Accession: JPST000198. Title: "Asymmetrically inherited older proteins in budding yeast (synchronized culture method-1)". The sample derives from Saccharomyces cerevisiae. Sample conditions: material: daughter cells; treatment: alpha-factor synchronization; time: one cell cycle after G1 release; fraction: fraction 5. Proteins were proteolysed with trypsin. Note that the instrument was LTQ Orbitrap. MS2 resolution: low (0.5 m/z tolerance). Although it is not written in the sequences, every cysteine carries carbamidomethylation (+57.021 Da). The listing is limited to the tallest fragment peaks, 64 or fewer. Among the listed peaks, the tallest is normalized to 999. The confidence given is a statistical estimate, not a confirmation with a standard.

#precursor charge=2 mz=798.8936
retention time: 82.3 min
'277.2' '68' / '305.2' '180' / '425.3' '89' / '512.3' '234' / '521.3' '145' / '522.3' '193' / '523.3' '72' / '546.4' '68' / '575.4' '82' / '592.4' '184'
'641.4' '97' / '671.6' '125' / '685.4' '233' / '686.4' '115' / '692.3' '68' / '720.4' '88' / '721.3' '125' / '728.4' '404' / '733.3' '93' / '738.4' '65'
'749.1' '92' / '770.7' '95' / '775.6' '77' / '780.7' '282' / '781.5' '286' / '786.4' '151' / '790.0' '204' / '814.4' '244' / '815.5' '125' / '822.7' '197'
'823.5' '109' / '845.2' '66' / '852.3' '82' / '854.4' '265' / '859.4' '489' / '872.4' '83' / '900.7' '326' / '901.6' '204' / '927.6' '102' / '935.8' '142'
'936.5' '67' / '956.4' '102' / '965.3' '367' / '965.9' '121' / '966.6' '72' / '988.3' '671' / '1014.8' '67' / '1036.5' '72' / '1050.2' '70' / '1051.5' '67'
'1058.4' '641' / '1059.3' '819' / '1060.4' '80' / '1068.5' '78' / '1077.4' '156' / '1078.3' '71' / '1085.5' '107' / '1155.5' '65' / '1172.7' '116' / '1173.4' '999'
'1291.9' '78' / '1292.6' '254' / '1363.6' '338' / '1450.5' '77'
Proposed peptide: FYLNEILPDEESK, very likely, 90%
Modified residues: none | Monoisotopic mass: 1595.7719 Da | Precursor mass error: +0.5 ppm | Intensity explained: 23% | Taxon: Saccharomyces cerevisiae
Fragment ions: 1059.3 y9, 1173.4 y10, 1363.6 b11, 1450.5 b12, 1155.5 y10-H2O, 521.3 b4-NH3 or y9-H2O++, 790.0 parent-H2O++, 1060.4 y9 13C